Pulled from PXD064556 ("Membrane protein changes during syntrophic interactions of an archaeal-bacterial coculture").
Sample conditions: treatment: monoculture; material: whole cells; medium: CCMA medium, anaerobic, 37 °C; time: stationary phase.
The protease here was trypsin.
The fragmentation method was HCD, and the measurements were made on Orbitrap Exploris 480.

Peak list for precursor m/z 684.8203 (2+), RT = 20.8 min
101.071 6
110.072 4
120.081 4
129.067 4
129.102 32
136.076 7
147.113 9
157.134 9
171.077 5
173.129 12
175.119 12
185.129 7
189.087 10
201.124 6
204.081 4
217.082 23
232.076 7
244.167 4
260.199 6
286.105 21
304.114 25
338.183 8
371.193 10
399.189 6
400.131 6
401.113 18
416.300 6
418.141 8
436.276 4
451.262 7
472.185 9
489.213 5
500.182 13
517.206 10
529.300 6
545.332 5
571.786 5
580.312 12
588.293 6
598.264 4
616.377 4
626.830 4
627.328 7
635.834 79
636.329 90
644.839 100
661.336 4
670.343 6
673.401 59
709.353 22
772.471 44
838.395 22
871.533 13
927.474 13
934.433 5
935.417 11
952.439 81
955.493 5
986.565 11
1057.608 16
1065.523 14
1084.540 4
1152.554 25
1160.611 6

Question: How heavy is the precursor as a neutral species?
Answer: Result 1367.626 Da; calc: (m/z − 1.00728) × 2.

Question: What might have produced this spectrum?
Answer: TDSINEEEIYR (99%)

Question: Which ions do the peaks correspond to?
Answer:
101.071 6 ?
110.072 4 ?
120.081 4 ?
129.067 4 ?
129.102 32 ?
136.076 7 immonium Y
147.113 9 ?
157.134 9 ?
171.077 5 ?
173.129 12 ?
175.119 12 y1
185.129 7 ?
189.087 10 a2
201.124 6 ?
204.081 4 ?
217.082 23 b2
232.076 7 ?
244.167 4 ?
260.199 6 ?
286.105 21 b3-H2O
304.114 25 b3
338.183 8 y2
371.193 10 ?
399.189 6 b4-H2O
400.131 6 ?
401.113 18 ?
416.300 6 ?
418.141 8 ?
436.276 4 ?
451.262 7 y3
472.185 9 ?
489.213 5 ?
500.182 13 ?
517.206 10 ?
529.300 6 ?
545.332 5 ?
571.786 5 ?
580.312 12 y4
588.293 6 ?
598.264 4 ?
616.377 4 ?
626.830 4 ?
627.328 7 ?
635.834 79 ?
636.329 90 ?
644.839 100 ?
661.336 4 ?
670.343 6 ?
673.401 59 ?
709.353 22 y5
772.471 44 ?
838.395 22 y6
871.533 13 ?
927.474 13 ?
934.433 5 y7-H2O
935.417 11 y7-NH3
952.439 81 y7
955.493 5 ?
986.565 11 ?
1057.608 16 ?
1065.523 14 y8
1084.540 4 ?
1152.554 25 y9
1160.611 6 ?

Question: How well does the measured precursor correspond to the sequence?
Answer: Since the calculated m/z is 684.8175, the error works out to +4.1 ppm.

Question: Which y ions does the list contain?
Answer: y1, y2, y3, y4, y5, y6, y7, y8 and y9.

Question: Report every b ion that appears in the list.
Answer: b2 and b3.

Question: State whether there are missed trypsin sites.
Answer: No.